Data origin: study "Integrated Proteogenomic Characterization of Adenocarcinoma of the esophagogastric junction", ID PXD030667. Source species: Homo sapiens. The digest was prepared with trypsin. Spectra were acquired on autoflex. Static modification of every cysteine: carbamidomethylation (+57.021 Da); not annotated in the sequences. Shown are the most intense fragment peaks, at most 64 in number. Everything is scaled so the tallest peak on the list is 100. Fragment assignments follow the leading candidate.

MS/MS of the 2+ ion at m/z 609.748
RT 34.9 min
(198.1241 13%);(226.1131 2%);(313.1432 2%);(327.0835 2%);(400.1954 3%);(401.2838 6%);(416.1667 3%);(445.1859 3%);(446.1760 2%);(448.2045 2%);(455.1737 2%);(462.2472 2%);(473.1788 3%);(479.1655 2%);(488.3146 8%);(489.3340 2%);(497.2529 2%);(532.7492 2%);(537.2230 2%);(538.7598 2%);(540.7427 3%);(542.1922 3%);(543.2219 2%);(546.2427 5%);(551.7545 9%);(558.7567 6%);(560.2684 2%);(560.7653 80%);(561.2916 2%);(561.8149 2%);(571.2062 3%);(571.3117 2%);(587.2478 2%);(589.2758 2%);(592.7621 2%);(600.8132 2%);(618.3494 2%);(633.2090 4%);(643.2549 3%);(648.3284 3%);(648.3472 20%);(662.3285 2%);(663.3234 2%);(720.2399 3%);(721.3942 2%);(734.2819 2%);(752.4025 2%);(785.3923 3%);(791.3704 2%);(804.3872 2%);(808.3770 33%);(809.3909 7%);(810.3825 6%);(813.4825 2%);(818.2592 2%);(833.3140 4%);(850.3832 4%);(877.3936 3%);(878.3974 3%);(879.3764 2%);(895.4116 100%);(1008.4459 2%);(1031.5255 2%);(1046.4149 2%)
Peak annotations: 401.28 [y3 +LLR]; 488.31 [y4 +S]; 648.35 [y5 +C]; 808.38 [y6 +C]; 895.41 [y7 +S]; 448.20 [y7++]; 877.39 [y7-H2O]; 226.11 [b3-H3PO4]; 313.14 [b4-H3PO4]; 473.18 [b5-H3PO4]; 633.21 [b6-H3PO4]; 720.24 [b7-H3PO4]; 833.31 [b8-H3PO4]; 560.77 [precursor-H3PO4++]; 878.40 [y7-H2O isotope]
Candidates:
  GS(+79.97)VSCCSLLR, probability 0.99
Modified residues: phosphorylation on S2
Elemental formula: C44H80N15O19PS2
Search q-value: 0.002
Organism: Homo sapiens